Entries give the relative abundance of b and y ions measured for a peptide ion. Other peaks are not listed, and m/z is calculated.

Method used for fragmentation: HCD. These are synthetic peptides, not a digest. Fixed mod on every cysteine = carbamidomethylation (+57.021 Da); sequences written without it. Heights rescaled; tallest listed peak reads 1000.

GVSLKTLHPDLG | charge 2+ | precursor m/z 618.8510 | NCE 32
(157.097,262) (b2)
(189.123,126) (y2)
(244.129,381) (b3)
(304.150,63) (y3)
(326.177,275) (y6^2)
(357.213,39) (b4)
(401.203,947) (y4)
(418.753,164) (b8^2)
(440.748,72) (y8^2)
(485.308,39) (b5)
(497.290,67) (y9^2)
(524.793,1000) (b10^2)
(538.262,198) (y5)
(540.806,277) (y10^2)
(581.335,134) (b11^2)
(586.356,90) (b6)
(590.340,31) (y11^2)
(651.346,69) (y6)
(699.440,175) (b7)
(752.394,336) (y7)
(836.499,909) (b8)
(880.489,463) (y8)
(993.573,128) (y9)
(1080.605,354) (y10)

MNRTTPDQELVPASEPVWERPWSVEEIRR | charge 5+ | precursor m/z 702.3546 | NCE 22
(175.119,3) (y1)
(246.091,2) (b2)
(287.177,2) (y4^2)
(402.192,2) (b3)
(408.687,3) (b7^2)
(472.716,17) (b8^2)
(503.239,2) (b4)
(537.238,100) (b9^2)
(581.309,23) (y13^3)
(593.780,190) (b10^2)
(604.287,21) (b5)
(613.660,8) (y14^3)
(643.314,144) (b11^2)
(664.365,3) (y10^2)
(685.685,14) (y16^3)
(691.840,2) (b12^2)
(709.364,16) (y17^3)
(727.359,13) (b13^2)
(741.715,1000) (y18^3)
(774.738,94) (y19^3)
(812.432,34) (y20^3)
(816.367,8) (b7)
(855.447,11) (y21^3)
(919.987,10) (y14^2)
(944.425,4) (b8)
(1073.468,27) (b9)
(1112.069,3) (y18^2)
(1186.552,26) (b10)
(1285.620,31) (b11)

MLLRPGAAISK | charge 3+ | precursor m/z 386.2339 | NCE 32
(147.113,562) (y1)
(234.145,1000) (y2)
(245.132,104) (b2)
(322.192,47) (y7^2)
(347.229,87) (y3)
(400.243,85) (y8^2)
(418.266,47) (y4)
(456.785,706) (y9^2)
(462.278,13) (b9^2)
(489.303,46) (y5)
(513.327,572) (y10^2)
(514.317,93) (b4)
(546.325,32) (y6)
(643.377,207) (y7)
(799.478,21) (y8)
(810.465,47) (b8)

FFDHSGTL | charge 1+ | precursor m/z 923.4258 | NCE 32
(233.150,30) (y2)
(295.144,63) (b2)
(410.171,144) (b3)
(514.262,833) (y5)
(547.230,1000) (b4)
(629.289,402) (y6)
(634.262,878) (b5)
(691.283,441) (b6)
(776.357,102) (y7)
(792.331,413) (b7)

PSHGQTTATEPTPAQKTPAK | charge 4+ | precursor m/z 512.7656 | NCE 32
(147.113,125) (y1)
(185.092,89) (b2)
(254.119,126) (b5^2)
(304.643,84) (b6^2)
(315.203,240) (y3)
(322.151,31) (b3)
(346.870,88) (y10^3)
(355.167,114) (b7^2)
(372.224,26) (y7^2)
(390.685,85) (b8^2)
(416.250,74) (y4)
(420.751,942) (y8^2)
(441.209,74) (b9^2)
(471.274,124) (y9^2)
(505.731,93) (b10^2)
(507.231,223) (b5)
(519.801,1000) (y10^2)
(544.345,84) (y5)
(584.322,109) (y11^2)
(604.781,25) (b12^2)
(608.279,99) (b6)
(634.846,223) (y12^2)
(670.364,261) (y13^2)
(672.404,133) (y6)
(709.326,104) (b7)
(720.888,55) (y14^2)
(743.441,122) (y7)
(780.363,112) (b8)
(840.494,690) (y8)
(881.411,66) (b9)
(941.541,78) (y9)
(1010.454,56) (b10)
(1038.594,200) (y10)

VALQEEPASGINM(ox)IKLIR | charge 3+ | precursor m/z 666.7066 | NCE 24
(171.113,163) (b2)
(175.119,19) (y1)
(284.197,92) (b3)
(288.203,7) (y2)
(401.287,11) (y3)
(412.255,86) (b4)
(452.276,13) (y7^2)
(529.382,7) (y4)
(537.329,30) (y9^2)
(541.298,55) (b5)
(580.845,51) (y10^2)
(616.363,33) (y11^2)
(642.466,6) (y5)
(664.890,1000) (y12^2)
(670.341,78) (b6)
(729.411,366) (y13^2)
(793.932,797) (y14^2)
(857.961,429) (y15^2)
(903.544,17) (y7)
(914.503,193) (y16^2)
(950.022,68) (y17^2)
(1073.650,12) (y9)
(1160.682,10) (y10)
(1328.772,14) (y12)

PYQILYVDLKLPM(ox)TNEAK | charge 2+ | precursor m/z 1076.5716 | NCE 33
(261.123,189) (b2)
(389.182,1000) (b3)
(502.266,444) (b4)
(615.350,263) (b5)
(778.413,175) (b6)
(806.371,403) (y7)
(877.482,44) (b7)
(919.455,174) (y8)
(1047.550,41) (y9)
(1160.634,61) (y10)
(1275.661,123) (y11)
(1346.772,45) (b11)
(1374.730,54) (y12)
(1537.793,47) (y13)
(1650.877,56) (y14)